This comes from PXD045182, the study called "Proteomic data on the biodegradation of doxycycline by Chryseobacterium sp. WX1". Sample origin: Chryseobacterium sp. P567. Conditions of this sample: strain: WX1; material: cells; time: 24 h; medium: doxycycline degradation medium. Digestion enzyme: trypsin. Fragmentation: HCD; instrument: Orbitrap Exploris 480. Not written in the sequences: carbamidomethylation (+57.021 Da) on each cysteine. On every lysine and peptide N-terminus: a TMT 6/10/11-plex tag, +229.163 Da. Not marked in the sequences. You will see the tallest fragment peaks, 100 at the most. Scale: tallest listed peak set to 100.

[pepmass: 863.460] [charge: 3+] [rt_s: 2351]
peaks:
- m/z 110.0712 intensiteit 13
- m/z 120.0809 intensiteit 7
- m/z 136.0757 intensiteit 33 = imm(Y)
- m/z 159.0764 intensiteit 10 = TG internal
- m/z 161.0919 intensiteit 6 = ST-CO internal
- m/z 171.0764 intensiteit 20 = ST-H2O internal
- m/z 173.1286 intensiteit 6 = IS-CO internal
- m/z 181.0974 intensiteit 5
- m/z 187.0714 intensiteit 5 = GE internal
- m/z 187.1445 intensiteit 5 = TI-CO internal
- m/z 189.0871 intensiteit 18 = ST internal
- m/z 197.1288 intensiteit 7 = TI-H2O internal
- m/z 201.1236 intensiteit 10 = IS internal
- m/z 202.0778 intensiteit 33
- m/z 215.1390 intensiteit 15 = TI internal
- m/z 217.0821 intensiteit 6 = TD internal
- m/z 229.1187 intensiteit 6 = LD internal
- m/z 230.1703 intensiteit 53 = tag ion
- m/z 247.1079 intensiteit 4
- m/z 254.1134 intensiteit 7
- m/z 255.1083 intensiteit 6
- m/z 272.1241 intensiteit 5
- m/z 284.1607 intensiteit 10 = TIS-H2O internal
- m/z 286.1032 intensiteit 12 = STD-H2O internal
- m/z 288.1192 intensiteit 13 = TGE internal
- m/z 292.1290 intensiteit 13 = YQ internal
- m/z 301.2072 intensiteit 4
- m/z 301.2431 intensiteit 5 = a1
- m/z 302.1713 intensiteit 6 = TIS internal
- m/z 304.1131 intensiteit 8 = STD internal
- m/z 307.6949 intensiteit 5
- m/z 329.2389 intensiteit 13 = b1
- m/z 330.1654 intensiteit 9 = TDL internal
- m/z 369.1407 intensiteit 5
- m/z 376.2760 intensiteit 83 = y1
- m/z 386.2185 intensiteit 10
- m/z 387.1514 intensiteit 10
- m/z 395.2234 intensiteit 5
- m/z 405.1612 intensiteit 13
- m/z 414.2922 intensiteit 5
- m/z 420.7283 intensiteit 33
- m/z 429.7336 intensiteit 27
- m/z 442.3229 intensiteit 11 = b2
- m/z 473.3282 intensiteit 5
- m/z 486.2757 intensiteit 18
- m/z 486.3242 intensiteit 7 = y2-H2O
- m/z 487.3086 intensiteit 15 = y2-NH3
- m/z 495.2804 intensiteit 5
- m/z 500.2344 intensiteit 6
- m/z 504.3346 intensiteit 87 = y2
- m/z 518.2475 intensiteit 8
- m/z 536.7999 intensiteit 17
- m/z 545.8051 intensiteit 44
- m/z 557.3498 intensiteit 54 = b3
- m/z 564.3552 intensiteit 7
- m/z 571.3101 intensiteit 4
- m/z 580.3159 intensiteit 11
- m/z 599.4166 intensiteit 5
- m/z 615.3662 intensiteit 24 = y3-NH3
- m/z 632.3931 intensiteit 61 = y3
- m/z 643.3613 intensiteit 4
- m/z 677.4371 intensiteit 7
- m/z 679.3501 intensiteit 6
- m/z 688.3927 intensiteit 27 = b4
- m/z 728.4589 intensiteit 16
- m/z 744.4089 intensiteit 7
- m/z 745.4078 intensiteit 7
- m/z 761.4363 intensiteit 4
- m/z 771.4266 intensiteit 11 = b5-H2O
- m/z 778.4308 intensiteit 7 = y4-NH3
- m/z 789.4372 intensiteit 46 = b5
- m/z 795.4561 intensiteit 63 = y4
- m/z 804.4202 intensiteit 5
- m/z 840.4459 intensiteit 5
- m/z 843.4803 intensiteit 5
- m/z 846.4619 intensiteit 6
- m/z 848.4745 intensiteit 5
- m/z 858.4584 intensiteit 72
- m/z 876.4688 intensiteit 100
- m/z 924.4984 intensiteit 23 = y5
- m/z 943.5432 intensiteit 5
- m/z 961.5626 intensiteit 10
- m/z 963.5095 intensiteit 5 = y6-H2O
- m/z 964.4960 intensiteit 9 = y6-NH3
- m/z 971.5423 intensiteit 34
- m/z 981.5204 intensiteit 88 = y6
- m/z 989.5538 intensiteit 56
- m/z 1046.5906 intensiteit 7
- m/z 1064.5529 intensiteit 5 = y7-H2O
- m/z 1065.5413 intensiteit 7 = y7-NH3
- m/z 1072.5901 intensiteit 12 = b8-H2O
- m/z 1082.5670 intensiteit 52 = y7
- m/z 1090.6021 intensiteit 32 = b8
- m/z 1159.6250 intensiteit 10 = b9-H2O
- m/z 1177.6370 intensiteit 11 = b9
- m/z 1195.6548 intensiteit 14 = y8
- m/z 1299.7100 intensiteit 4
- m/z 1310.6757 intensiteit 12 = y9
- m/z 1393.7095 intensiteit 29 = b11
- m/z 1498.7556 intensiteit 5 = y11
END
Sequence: VLDMTTISSTDLTGEYQQK 90%
Modified residues: only the fixed ones
Formula: C106[13C]8H188N24[15N]2O39S
Calculated monoisotopic mass: 2587.3457 Da
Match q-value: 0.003
Source protein: YceI family protein (EU348_16200, A0A411DQK2)
Observed mass: 2587.358 Da